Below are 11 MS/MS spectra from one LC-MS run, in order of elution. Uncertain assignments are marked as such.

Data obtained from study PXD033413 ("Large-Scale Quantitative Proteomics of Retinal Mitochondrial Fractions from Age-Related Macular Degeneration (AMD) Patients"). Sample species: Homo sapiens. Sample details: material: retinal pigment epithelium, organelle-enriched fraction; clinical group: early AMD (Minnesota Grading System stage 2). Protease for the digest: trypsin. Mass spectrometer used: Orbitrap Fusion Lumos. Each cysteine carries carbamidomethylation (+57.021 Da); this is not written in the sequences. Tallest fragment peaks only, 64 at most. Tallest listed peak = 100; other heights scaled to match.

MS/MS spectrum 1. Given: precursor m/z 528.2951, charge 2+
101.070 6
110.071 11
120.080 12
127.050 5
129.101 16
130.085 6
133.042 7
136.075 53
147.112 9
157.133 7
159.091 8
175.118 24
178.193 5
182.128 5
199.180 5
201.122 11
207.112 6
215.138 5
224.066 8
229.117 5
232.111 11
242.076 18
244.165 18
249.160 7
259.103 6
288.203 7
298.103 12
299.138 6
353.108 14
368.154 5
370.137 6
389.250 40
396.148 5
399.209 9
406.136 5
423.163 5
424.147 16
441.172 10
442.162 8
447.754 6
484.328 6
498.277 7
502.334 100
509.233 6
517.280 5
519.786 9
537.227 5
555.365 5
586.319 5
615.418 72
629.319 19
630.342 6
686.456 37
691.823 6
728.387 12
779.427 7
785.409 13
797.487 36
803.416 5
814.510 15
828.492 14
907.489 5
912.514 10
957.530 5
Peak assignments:
immonium Q	101.070
b2	127.050
y1	175.118
int. IT	215.138
b3-H2O	224.066
b3	242.076
y2	288.203
b4-NH3	353.108
b4	370.137
y3	389.250
b5-H2O	423.163
b5-NH3	424.147
b5	441.172
y4-H2O	484.328
y4	502.334
parent-NH3(2+)	519.786
b6-NH3	537.227
y5	615.418
y6	686.456
y7-NH3	797.487
y7	814.510
y8-NH3	912.514
Best hit: GS[-18.0106]DQAIITLR
Certainty: fair, 80%
Next best: GSD[-18.0106]QAIITLR [speculative, 10%]

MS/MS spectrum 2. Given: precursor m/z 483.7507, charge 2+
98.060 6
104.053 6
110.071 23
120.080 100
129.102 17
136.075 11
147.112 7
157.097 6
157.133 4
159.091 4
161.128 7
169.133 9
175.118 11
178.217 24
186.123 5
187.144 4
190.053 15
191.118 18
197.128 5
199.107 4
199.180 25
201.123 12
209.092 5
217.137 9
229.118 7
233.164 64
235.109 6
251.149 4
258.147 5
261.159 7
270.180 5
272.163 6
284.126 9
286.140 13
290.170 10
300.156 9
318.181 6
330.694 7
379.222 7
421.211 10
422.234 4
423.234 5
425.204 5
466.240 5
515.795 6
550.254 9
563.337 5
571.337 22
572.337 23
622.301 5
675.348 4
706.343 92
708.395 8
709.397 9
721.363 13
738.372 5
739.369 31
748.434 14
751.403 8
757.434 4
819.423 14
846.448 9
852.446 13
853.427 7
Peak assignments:
immonium M	104.053
immonium F	120.080
y1-H2O	129.102
y1	147.112
a2	233.164
b2	261.159
int. LGV	270.180
y2-H2O	272.163
int. GVE	286.140
y2	290.170
b3	318.181
y3	421.211
y4	550.254
y6	706.343
y7	819.423
Best hit: FLGVEME[+14.0157]K
Certainty: good, 90%

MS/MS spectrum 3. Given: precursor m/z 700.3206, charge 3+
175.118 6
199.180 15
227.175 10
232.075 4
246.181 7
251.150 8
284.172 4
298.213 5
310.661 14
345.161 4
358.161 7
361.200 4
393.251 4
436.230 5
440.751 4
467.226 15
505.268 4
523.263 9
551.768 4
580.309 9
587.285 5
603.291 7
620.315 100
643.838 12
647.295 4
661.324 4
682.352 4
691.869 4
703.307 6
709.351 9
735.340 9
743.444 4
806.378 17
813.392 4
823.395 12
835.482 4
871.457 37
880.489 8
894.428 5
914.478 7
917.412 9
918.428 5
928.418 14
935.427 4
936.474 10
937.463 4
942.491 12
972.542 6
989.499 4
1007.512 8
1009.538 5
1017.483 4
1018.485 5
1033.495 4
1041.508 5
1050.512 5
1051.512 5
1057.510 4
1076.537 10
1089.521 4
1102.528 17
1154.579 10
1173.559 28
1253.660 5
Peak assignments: no assignments
Best hit: unassigned

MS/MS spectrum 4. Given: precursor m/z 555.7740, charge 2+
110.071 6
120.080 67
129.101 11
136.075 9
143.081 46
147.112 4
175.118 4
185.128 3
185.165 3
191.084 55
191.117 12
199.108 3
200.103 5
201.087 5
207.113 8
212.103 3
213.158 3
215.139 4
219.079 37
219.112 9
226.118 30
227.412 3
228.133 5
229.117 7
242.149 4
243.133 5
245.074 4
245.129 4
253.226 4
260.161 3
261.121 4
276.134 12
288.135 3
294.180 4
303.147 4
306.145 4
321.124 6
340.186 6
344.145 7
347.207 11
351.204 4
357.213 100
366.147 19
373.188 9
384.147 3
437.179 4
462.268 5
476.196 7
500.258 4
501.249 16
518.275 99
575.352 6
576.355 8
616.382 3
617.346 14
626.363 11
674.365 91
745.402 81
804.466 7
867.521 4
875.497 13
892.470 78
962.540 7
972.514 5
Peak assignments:
immonium F	120.080
a2	191.084
int. FA-CO	191.117
int. PT	199.108
b2	219.079
int. FA	219.112
int. AGV	228.133
int. FAG	276.134
y2-NH3	303.147
b3	366.147
b5-H2O	476.196
y4-NH3	501.249
y4	518.275
y5	617.346
y6	674.365
y7	745.402
y8	892.470
Best hit: SMFAGVPTMR[+14.0157]
Certainty: tentative, 45%

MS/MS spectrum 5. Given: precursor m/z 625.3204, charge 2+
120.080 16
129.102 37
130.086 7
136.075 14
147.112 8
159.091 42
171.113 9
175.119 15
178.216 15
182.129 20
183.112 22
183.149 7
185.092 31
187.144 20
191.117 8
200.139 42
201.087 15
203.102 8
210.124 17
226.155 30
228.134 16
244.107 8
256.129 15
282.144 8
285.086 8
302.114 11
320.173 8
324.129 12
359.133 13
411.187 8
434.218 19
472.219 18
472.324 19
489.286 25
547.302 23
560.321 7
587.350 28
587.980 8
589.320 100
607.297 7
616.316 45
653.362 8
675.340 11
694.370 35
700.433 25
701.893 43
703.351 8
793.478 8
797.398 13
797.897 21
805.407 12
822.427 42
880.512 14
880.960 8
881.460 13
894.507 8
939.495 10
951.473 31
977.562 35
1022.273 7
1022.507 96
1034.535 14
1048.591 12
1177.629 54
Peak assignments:
immonium F	120.080
a2	200.139
b2-H2O	210.124
b2	228.134
b3-NH3	282.144
y2	320.173
b4-NH3	411.187
y3	434.218
y4	547.302
parent-H2O(2+)	616.316
y5	694.370
y6-NH3	805.407
y6	822.427
y7	951.473
y8	1022.507
Best hit: QVAEQFLNMR[+14.0157]
Certainty: speculative, 30%

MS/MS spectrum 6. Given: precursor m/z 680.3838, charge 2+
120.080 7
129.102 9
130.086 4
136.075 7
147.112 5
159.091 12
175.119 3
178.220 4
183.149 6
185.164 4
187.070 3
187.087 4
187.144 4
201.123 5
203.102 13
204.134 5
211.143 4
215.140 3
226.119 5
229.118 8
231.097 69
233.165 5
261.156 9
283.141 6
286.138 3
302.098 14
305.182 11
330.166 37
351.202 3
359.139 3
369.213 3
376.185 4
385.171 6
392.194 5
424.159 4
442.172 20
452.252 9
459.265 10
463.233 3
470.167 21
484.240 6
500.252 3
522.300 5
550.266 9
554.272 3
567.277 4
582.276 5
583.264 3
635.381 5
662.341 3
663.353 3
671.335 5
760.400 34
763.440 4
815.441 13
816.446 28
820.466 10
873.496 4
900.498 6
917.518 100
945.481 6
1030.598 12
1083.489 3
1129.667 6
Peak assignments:
immonium Y	136.075
int. LP-CO	183.149
int. EV-CO	201.123
a2	203.102
int. LP	211.143
int. EV	229.118
b2	231.097
int. PGQ	283.141
b3	330.166
y8(2+)	459.265
y4	522.300
y5	635.381
y6	763.440
y7	820.466
y8-NH3	900.498
y8	917.518
y9	1030.598
y10	1129.667
Best hit: TEVLPGQLGYLR[+14.0157]
Certainty: tentative, 55%

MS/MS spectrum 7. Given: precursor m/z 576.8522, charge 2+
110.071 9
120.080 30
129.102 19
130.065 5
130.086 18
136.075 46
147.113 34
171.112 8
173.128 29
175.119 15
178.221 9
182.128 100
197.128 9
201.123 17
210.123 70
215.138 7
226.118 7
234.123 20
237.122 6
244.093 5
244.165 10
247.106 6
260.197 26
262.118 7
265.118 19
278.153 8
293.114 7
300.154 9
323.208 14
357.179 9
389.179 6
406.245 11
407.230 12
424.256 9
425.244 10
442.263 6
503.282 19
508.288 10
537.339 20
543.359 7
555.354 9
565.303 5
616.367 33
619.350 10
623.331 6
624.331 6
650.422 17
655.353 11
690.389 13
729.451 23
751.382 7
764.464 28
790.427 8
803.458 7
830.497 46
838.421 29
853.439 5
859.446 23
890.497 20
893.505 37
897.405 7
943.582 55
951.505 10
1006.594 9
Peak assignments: no assignments
Best hit: no reliable match

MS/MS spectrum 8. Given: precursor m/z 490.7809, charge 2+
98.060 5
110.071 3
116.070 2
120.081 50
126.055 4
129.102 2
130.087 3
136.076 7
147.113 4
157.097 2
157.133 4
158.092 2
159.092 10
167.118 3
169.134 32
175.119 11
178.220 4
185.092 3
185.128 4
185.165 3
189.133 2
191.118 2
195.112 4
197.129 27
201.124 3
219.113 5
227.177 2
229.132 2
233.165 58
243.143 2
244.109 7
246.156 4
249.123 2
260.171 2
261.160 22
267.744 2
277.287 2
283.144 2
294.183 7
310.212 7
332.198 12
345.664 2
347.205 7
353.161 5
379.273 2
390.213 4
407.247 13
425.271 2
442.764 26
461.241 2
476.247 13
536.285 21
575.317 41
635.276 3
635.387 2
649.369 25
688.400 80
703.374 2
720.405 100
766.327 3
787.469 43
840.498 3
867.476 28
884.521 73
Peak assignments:
immonium F	120.081
int. AL-CO	157.133
y1-NH3	158.092
y1	175.119
int. AL	185.128
int. FA-CO	191.118
int. FA	219.113
y2-NH3	229.132
a2	233.165
y2	246.156
b2	261.160
b3	332.198
y4	536.285
y5	649.369
y6-NH3	703.374
y6	720.405
y7	867.476
Best hit: LFALE[+14.0157]FAR
Certainty: speculative, 25%
Next best: LFALEFAR[+14.0157] [speculative, 5%]

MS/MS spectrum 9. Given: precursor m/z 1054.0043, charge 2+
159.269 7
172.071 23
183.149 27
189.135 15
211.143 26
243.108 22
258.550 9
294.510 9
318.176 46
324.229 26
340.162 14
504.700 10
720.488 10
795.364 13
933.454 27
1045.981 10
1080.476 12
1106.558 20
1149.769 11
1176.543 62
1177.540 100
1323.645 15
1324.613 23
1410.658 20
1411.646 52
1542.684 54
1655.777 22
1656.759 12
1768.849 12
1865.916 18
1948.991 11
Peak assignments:
b2	172.071
y1	189.135
b3	243.108
y2	318.176
int. PII	324.229
b4	340.162
y6	795.364
y9	1176.543
y11	1410.658
Best hit: NGAPIIMSFPHFYQADER[+14.0157]
Certainty: speculative, 35%

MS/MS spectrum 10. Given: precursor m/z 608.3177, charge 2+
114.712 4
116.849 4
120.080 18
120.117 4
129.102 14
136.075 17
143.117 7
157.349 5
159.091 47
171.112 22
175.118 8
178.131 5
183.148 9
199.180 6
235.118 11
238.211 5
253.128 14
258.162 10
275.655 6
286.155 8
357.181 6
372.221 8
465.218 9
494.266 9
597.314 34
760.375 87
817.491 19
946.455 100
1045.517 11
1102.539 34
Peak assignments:
immonium F	120.080
immonium Y	136.075
a2	143.117
immonium W	159.091
b2	171.112
int. VW-CO	258.162
int. VW	286.155
y6-NH3(2+)	465.218
y4	597.314
y5	760.375
y6	946.455
y7	1045.517
y8	1102.539
Best hit: LGVWYNFFR[+14.0157]
Certainty: speculative, 35%

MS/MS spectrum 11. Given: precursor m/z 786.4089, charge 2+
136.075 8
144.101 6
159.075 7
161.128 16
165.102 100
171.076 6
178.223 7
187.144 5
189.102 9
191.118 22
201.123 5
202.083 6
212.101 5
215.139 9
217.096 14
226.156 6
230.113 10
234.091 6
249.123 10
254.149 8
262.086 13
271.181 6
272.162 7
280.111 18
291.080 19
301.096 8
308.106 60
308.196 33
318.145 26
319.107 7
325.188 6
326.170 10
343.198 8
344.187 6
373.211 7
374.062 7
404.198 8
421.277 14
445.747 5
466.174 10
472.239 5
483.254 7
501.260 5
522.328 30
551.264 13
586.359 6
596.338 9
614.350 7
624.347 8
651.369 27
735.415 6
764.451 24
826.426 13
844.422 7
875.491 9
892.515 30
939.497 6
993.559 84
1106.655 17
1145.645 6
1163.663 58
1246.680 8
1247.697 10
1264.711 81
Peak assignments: no assignments
Best hit: unassigned